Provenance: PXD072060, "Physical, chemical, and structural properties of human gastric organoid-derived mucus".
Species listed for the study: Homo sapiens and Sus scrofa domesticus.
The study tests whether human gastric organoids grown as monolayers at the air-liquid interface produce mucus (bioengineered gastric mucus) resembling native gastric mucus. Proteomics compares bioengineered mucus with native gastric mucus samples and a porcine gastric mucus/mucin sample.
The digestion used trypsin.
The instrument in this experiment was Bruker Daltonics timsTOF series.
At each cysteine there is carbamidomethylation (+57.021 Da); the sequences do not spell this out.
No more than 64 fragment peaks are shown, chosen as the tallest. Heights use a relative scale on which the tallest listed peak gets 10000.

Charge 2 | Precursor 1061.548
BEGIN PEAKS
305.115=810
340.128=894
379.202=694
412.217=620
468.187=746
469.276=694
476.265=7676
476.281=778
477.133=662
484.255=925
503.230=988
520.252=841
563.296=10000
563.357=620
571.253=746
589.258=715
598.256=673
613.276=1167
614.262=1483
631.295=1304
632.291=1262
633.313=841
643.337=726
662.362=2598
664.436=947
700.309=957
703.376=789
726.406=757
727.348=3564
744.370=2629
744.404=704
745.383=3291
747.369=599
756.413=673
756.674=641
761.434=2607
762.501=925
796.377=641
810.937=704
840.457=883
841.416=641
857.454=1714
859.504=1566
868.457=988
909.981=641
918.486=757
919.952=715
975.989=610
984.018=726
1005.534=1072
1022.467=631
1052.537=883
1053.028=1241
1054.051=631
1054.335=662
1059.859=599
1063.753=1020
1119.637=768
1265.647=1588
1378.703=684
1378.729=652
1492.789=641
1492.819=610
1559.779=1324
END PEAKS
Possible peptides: {"GVMTNQIIFNNEVVSPGFR": 0.99}
PTMs: none; Theoretical neutral mass: 2121.0677 Da; Intensity explained: 55%; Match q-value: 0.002; Source protein: Gastric mucin (MUC5AC, O97867); Protein positions: 355-373; Neutral mass: 2121.081 Da; Order not shown by the fragments: G1-N5, F9-E12, G17-R19
Peak annotations:
BEGIN PEAKS
305.115=810 [unassigned]
340.128=894 [unassigned]
379.202=694 [y3]
412.217=620 [unassigned]
468.187=746 [unassigned]
469.276=694 [internal NQII]
476.265=7676 [y4]
476.281=778 [unassigned]
477.133=662 [unassigned]
484.255=925 [unassigned]
503.230=988 [b5]
520.252=841 [unassigned]
563.296=10000 [y5]
563.357=620 [unassigned]
571.253=746 [unassigned]
589.258=715 [unassigned]
598.256=673 [unassigned]
613.276=1167 [b6-H2O]
614.262=1483 [b6-NH3]
631.295=1304 [b6]
632.291=1262 [unassigned]
633.313=841 [y11++]
643.337=726 [unassigned]
662.362=2598 [y6]
664.436=947 [unassigned]
700.309=957 [unassigned]
703.376=789 [unassigned]
726.406=757 [unassigned]
727.348=3564 [b7-NH3]
744.370=2629 [b7]
744.404=704 [y7-NH3]
745.383=3291 [unassigned]
747.369=599 [unassigned]
756.413=673 [unassigned]
756.674=641 [unassigned]
761.434=2607 [y7]
762.501=925 [unassigned]
796.377=641 [unassigned]
810.937=704 [unassigned]
840.457=883 [unassigned]
841.416=641 [unassigned]
857.454=1714 [b8]
859.504=1566 [unassigned]
868.457=988 [unassigned]
909.981=641 [unassigned]
918.486=757 [unassigned]
919.952=715 [unassigned]
975.989=610 [unassigned]
984.018=726 [unassigned]
1005.534=1072 [unassigned]
1022.467=631 [unassigned]
1052.537=883 [precursor-H2O++]
1053.028=1241 [precursor-NH3++]
1054.051=631 [unassigned]
1054.335=662 [unassigned]
1059.859=599 [unassigned]
1063.753=1020 [unassigned]
1119.637=768 [unassigned]
1265.647=1588 [y11]
1378.703=684 [y12]
1378.729=652 [unassigned]
1492.789=641 [unassigned]
1492.819=610 [unassigned]
1559.779=1324 [b14]
END PEAKS